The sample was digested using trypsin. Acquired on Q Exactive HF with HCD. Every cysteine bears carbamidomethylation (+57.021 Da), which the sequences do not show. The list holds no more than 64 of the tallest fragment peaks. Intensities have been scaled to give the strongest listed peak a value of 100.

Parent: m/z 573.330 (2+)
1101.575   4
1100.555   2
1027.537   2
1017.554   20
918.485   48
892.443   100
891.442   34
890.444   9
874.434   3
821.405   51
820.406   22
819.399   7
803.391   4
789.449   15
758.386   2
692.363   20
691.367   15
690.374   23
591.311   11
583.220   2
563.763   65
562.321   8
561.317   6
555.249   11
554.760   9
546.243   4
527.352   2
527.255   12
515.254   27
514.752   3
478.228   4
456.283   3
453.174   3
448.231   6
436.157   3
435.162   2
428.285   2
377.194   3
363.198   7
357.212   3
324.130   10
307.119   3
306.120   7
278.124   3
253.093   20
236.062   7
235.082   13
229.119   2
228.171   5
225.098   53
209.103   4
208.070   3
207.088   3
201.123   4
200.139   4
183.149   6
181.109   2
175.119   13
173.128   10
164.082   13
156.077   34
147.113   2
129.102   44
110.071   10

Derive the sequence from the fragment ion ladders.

Precursor m/z = 573.330, charge = 2+, neutral mass = 1144.645 Da.

y ladder from the C-terminus, baseline water + proton = 19.018:
y1 175.119: +156.101 = R
y3 363.198: +188.079 = a gap that fits G + M, or S + T (order open)
y4 478.228: +115.030 = D
y5 591.311: +113.083 = L/I
y6 690.374: +99.063 = V
y7 789.449: +99.075 = V
y8 918.485: +129.036 = E
y9 1017.554: +99.069 = V
Remaining mass between the last y ion and MH+: 128.10 = K

b ladder (N-terminus first), start = proton (1.007):
b2 228.171: +227.164 = a gap that fits K + V (order open)
b3 357.212: +129.041 = E
b4 456.283: +99.071 = V

Putting the steps together: KVEVVLD<188.079>R. This is not a full sequence. Any L could be I.

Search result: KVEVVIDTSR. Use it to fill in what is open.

Gap 188.079 -> TS (188.080)
The whole peptide comes to 1144.645 Da, against 1144.645 measured.

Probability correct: 0.99
Fragment assignments: {"175.119": "y(1)", "363.198": "y(3)", "478.228": "y(4)", "591.311": "y(5)", "690.374": "y(6)", "789.449": "y(7)", "918.485": "y(8)", "1017.554": "y(9)", "228.171": "b(2)", "357.212": "b(3)", "456.283": "b(4)", "428.285": "a(4)"}